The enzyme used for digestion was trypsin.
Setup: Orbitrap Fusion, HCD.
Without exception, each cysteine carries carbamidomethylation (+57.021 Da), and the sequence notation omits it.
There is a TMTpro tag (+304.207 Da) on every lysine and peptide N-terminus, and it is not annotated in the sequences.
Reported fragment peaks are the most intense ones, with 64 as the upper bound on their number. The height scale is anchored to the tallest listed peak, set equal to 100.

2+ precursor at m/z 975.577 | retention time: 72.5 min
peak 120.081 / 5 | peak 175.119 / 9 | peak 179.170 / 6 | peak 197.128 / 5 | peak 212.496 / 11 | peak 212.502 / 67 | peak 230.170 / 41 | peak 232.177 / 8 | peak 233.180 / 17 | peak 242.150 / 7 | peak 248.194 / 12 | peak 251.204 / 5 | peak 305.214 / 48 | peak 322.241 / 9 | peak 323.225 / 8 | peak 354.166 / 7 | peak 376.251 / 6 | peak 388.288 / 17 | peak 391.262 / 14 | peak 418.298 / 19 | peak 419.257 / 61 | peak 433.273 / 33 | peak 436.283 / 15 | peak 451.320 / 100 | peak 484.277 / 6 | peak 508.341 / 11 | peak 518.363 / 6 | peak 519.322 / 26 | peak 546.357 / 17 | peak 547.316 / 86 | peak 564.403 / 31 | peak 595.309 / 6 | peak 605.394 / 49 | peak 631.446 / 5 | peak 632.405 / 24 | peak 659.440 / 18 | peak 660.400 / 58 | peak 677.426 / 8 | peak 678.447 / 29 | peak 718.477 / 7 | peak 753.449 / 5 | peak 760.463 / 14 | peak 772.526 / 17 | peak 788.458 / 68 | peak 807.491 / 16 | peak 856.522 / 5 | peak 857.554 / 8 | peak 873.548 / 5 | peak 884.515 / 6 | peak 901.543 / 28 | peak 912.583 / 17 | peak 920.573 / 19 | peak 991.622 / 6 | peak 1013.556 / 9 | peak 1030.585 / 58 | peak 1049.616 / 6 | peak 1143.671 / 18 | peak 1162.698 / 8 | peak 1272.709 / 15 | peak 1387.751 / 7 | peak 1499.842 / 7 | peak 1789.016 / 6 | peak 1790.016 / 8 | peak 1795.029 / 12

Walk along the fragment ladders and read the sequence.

Since the precursor at m/z 975.577 has charge 2+, its neutral mass is 1949.139 Da.

y series | from C-terminus | start H2O + H+ (19.018):
y1 451.320: +432.302 = K(+304.21)
y2 564.403: +113.083 = L/I
y3 678.447: +114.044 = N
y4 807.491: +129.044 = E
y5 920.573: +113.082 = L/I
y6 1049.616: +129.043 = E
y7 1162.698: +113.082 = L/I
The gap from the last y ion to the whole peptide (MH+) is 787.45, which corresponds to a stretch of undetermined residues

b series, read from the N-terminus, starting from a proton (1.007):
b1 419.257: +418.250 = N with the terminal +304.21
b2 547.316: +128.059 = Q
b3 660.400: +113.084 = L/I
b4 788.458: +128.058 = Q
b5 901.543: +113.085 = L/I
b6 1030.585: +129.042 = E
b7 1143.671: +113.086 = L/I
b8 1272.709: +129.038 = E
b10 1499.842: +227.133 = perhaps A + R, or L/I + N, or Q + V (order unknown)
MH+ minus water minus the last b ion: 432.29 = K(+304.21)

NQLQLELENLK matches; calculated mass 1949.144 Da. Caveat: nothing in these steps tells L from I.

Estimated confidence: 0.99
Fragment annotation: 242.150 = internal-QL; 305.214 = whole tag; 391.262 = a1; 419.257 = b1; 451.320 = y1; 484.277 = internal-LQLE; 519.322 = a2; 547.316 = b2; 564.403 = y2; 632.405 = a3; 660.400 = b3; 678.447 = y3; 760.463 = a4; 788.458 = b4; 807.491 = y4; 873.548 = a5; 884.515 = b5-NH3; 901.543 = b5; 920.573 = y5; 1013.556 = b6-NH3; 1030.585 = b6; 1049.616 = y6; 1143.671 = b7; 1162.698 = y7; 1272.709 = b8; 1499.842 = b10